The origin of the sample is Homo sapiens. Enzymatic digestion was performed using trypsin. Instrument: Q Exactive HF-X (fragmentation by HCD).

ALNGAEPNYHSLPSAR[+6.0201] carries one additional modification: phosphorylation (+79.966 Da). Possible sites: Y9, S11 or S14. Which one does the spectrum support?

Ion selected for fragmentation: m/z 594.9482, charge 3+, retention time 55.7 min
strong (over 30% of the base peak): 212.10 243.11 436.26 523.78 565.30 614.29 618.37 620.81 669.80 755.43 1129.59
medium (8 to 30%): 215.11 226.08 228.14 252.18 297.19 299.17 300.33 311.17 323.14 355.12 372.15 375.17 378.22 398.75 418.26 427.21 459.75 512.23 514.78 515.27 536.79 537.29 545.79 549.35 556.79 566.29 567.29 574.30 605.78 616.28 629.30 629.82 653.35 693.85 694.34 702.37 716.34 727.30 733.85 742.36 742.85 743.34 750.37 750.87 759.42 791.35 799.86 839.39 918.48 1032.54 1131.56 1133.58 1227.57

For y7^2 at 427.21 and y6 at 716.34, S11 gives a match and placement on Y9 gives none. The assignment to S11 agrees with y4 at 436.26 and y5 at 549.35, while the assignment to S14 does not. Assigned site S11: ALNGAEPNYHS[+79.9663]LPSAR[+6.0201].

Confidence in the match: firm, 99%
Annotated peaks:
212.10  internal-PN
228.14  internal-LN
243.11  internal-NGA
299.17  b3
372.15  internal-NGAE
375.17  internal-PNY
378.22  y7-H3PO4^2
418.26  y4-H2O
427.21  y7^2
436.26  y4
459.75  y8-H3PO4^2
512.23  internal-PNYH
549.35  y5
565.30  y10-H3PO4^2
605.78  y10-NH3^2
614.29  y10^2
618.37  y6-H3PO4
629.82  y11-H3PO4^2
669.80  y11-H2O^2
693.85  y13-H3PO4^2
716.34  y6
742.85  y13^2
750.87  y14-H3PO4^2
755.43  y7-H3PO4
791.35  y14-NH3^2
799.86  y14^2
918.48  y8-H3PO4
1032.54  y9-H3PO4
1129.59  y10-H3PO4
1227.57  y10